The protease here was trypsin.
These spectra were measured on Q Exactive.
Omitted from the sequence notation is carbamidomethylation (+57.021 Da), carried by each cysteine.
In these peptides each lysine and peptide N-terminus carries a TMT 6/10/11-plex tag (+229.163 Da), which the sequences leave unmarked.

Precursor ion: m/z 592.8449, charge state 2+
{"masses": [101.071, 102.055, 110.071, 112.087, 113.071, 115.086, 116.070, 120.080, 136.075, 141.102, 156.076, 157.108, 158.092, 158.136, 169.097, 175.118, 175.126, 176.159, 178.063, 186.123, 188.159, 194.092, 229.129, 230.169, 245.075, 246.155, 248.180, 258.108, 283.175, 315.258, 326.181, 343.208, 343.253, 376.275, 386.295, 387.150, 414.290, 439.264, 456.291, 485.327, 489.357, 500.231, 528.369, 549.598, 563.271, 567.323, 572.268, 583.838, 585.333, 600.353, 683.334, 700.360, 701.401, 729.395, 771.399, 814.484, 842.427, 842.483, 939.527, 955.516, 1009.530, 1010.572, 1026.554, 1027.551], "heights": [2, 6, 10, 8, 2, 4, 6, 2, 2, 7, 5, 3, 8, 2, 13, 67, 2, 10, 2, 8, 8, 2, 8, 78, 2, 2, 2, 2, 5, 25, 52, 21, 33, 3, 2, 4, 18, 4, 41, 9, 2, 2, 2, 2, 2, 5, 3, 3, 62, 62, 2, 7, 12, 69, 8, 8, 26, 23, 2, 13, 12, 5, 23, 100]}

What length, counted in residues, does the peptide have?
A total of 9 residues.

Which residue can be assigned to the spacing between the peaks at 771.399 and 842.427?
It works out to 71.028, which fits alanine (A) (residue mass 71.037).

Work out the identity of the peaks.
y1 +R 175.118; y2 +A 246.155; y3 +P 343.208; y4 +L 456.291; y5 +E 585.333; y6 +D 700.360; y7 +A 771.399; y8 +A 842.427; b1 +I 343.253; b2 +A 414.290; b3 +A 485.327; b4 +D 600.353; b5 +E 729.395; b6 +L 842.483; b7 +P 939.527; b8 +A 1010.572; y1-H2O 157.108; y1-NH3 158.092; y2-NH3 229.129; y3-NH3 326.181; y4-NH3 439.264; y5-H2O 567.323; y6-NH3 683.334; a1 315.258; a2 386.295; a5 701.401; a6 814.484; prec-H2O(2+) 583.838; int PA-CO 141.102; int PA 169.097; int DE 245.075; int AAD 258.108; int AADE 387.150; immonium E 102.055; immonium R-NH3 112.087; whole tag 230.169

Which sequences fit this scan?
  IAADELPAR (prob. 99%)

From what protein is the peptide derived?
Uncharacterized protein (NEMVEDRAFT_v1g197490, A7RI76), residues 430 to 438.

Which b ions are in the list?
b1, b2, b3, b4, b5, b6, b7 and b8.

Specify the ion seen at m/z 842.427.
That's y8 at m/z 842.427, in other words the last 8 residues (AADELPAR), charge 1+.

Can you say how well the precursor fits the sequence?
We calculate m/z 592.8455, so the error is -1.0 ppm.